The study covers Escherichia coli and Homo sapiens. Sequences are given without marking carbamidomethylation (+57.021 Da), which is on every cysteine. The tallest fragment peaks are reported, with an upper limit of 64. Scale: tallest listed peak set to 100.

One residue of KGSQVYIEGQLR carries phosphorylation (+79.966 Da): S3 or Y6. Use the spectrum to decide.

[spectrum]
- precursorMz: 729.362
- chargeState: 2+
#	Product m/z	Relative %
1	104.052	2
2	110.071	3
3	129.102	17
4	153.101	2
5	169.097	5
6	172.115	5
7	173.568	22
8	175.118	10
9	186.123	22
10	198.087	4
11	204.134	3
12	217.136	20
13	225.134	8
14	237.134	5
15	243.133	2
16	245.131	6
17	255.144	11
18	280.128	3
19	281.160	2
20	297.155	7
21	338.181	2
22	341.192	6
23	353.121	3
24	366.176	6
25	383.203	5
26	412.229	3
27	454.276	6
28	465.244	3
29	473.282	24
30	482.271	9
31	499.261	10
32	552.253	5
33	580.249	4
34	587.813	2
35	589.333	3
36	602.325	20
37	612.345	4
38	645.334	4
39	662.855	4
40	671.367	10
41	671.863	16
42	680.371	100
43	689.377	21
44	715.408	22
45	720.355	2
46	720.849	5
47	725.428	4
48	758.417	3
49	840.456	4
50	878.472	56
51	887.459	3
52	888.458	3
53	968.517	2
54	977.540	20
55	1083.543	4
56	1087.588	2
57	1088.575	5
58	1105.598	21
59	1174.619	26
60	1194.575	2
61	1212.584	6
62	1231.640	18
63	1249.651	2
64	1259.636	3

The site is S3: KGS[+79.9663]QVYIEGQLR. Compatible with y7 at 878.472, y8 at 977.540 and y9 at 1105.598: S3. Not compatible: Y6.

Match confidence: 99%
Peak assignments: 169.097 [b2-NH3] | 175.118 [y1] | 186.123 [b2] | 243.133 [internal IE] | 255.144 [b3-H3PO4] | 353.121 [b3] | 383.203 [b4-H3PO4] | 473.282 [y4] | 482.271 [b5-H3PO4] | 552.253 [a5] | 580.249 [b5] | 587.813 [y10-H3PO4 2+] | 602.325 [y5] | 645.334 [b6-H3PO4] | 680.371 [precursor-H3PO4 2+] | 715.408 [y6] | 720.355 [precursor-H2O 2+] | 720.849 [precursor-NH3 2+] | 758.417 [b7-H3PO4] | 878.472 [y7] | 887.459 [b8-H3PO4] | 888.458 [b8-H3PO4 13C] | 977.540 [y8] | 1087.588 [y9-H2O] | 1088.575 [y9-NH3] | 1105.598 [y9] | 1174.619 [y10-H3PO4] | 1231.640 [y11-H3PO4]